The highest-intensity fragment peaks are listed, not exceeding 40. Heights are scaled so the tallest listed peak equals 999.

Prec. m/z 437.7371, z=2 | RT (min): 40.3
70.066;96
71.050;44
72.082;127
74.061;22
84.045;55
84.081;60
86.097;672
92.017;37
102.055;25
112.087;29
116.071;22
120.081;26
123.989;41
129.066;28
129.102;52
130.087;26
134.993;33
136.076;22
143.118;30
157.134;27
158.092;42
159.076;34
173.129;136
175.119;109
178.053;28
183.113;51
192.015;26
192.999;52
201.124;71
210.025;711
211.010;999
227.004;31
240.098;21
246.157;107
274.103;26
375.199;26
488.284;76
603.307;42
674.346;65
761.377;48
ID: LSADIEAR
Match probability: 99%
PTMs: none; Elemental formula: C36H63N11O14; Theoretical neutral mass: 873.4556 Da; Matched intensity: 38%; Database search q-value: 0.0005; From protein: Tetratricopeptide TPR_4 (MSMEI_3665, I7G3J3); Precursor neutral mass: 873.460 Da; Order taken from the database: none
Fragment annotation:
imm. L/I	86.097
a2	173.129
y1	175.119
y2	246.157
y4	488.284
b2	201.124
y6	674.346
imm. E-H2O	84.045
b2-H2O	183.113
y7	761.377
y5	603.307
y1-NH3	158.092
imm. R-NH3	112.087
int SAD	274.103
y3	375.199
imm. E	102.055

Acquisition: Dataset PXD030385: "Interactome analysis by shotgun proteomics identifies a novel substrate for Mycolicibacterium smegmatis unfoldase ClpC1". Sample origin: Mycolicibacterium smegmatis MC2 155. Experimental condition: strain: MC2155; treatment: anti-FLAG co-immunoprecipitation. Protein digestion was performed with trypsin. The instrument used was Q Exactive.